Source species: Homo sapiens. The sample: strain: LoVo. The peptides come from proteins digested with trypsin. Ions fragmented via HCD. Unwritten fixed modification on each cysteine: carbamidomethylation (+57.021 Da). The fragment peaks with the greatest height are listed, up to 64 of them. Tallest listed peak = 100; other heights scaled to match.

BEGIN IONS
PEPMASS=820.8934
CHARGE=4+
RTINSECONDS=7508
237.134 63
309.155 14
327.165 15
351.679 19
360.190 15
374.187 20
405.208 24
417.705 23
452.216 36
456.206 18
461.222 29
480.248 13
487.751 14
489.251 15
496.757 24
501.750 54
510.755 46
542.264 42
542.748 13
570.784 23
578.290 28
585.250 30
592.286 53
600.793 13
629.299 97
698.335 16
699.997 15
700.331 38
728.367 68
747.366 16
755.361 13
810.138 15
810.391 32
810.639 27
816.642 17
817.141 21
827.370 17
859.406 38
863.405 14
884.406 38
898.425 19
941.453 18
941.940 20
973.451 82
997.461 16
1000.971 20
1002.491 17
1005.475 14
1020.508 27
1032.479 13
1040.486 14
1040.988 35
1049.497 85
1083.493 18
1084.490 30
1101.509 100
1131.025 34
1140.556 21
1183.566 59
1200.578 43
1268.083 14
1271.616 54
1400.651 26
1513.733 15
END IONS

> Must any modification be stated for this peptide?
Yes, report carbamylation on the N-terminus.

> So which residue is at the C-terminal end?
The residue is arginine (R).

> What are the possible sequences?
[+43.0058]-HVMAKHSSVYPTQEELEAVQNMVSHTER - almost certain

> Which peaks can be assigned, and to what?
internal PTQ-H2O	309.155
internal PTQ	327.165
internal VYP	360.190
b(6)(2+)	374.187
y(3)	405.208
b(7)(2+)	417.705
b(8)-H2O(2+)	452.216
internal PTQE	456.206
b(8)(2+)	461.222
b(9)-H2O(2+)	501.750
b(9)(2+)	510.755
y(4)	542.264
y(9)-NH3(2+)	542.748
internal PTQEE	585.250
b(10)(2+)	592.286
y(10)(2+)	600.793
y(5)	629.299
internal PTQEEL	698.335
y(18)(3+)	699.997
y(18)(3+)+i	700.331
y(6)	728.367
b(6)	747.366
b(13)(2+)	755.361
p-NH3(4+)	816.642
y(7)	859.406
b(15)(2+)	884.406
y(16)-NH3(2+)	941.940
y(8)	973.451
y(17)(2+)	1000.971
b(9)-H2O	1002.491
b(17)(2+)	1005.475
b(9)	1020.508
b(18)-NH3(2+)	1032.479
y(18)-H2O(2+)	1040.486
b(18)(2+)	1040.988
y(18)(2+)	1049.497
y(9)-H2O	1083.493
y(9)-NH3	1084.490
y(9)	1101.509
y(19)(2+)	1131.025
b(10)	1183.566
y(10)	1200.578
b(22)-H2O(2+)	1268.083
y(11)	1271.616
y(12)	1400.651
y(13)	1513.733

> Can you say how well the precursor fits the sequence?
The computed m/z is 820.8923; the error is therefore +1.3 ppm.

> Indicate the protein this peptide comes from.
Interleukin enhancer-binding factor 3 (ILF3, Q12906), residues 13 to 40.